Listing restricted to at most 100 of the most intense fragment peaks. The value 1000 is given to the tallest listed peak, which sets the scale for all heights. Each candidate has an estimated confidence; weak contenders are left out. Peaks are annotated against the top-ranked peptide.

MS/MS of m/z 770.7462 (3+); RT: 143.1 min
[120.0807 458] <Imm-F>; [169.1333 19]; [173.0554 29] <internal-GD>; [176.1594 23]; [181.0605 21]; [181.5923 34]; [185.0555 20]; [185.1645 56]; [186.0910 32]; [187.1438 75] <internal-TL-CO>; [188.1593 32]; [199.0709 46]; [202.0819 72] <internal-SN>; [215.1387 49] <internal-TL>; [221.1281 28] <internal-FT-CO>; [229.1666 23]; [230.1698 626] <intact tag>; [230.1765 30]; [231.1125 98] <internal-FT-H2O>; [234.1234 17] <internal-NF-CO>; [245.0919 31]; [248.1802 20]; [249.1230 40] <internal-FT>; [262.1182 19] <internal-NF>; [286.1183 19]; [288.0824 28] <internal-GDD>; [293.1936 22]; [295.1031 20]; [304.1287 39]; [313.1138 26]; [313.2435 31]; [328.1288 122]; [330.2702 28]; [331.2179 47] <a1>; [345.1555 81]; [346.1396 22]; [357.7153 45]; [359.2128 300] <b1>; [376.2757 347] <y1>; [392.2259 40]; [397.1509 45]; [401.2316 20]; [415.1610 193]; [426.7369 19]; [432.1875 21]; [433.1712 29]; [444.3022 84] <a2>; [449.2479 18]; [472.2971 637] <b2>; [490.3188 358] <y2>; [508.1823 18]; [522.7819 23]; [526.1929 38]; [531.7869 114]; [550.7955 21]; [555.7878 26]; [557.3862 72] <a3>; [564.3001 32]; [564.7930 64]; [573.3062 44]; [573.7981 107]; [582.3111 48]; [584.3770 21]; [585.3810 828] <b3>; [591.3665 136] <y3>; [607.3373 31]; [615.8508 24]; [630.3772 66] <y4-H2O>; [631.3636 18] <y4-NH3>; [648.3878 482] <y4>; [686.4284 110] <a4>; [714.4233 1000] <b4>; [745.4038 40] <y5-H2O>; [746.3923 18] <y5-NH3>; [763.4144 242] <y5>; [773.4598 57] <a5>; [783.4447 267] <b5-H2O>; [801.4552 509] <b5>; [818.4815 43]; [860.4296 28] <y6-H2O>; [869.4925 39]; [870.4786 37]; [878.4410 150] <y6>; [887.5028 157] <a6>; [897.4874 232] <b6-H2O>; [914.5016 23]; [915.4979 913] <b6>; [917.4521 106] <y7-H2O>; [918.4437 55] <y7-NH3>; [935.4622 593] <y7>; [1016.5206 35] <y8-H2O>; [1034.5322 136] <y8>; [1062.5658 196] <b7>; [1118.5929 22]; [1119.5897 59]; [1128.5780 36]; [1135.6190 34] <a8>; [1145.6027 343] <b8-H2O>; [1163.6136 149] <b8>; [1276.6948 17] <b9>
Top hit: [TMT6plex]-ELLESNFTLVGDDGTNK[TMT6plex] (confidence 99%)
Elemental formula: C95[13C]8H166N22[15N]2O35
Precursor error: +0.5 ppm
Cleavages seen: 16 of 16
Observed mass: 2309.217 Da
Stretches of unproven order: none

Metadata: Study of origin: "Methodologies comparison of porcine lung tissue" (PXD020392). Organism of origin: Sus scrofa domesticus. Sample conditions: material: lung tissue; tmt mix: control and hydrogen sulfide inhalation lung samples; fraction: fraction 4. Proteolytic enzyme: trypsin. Which instrument and fragmentation? Orbitrap Fusion Lumos and HCD.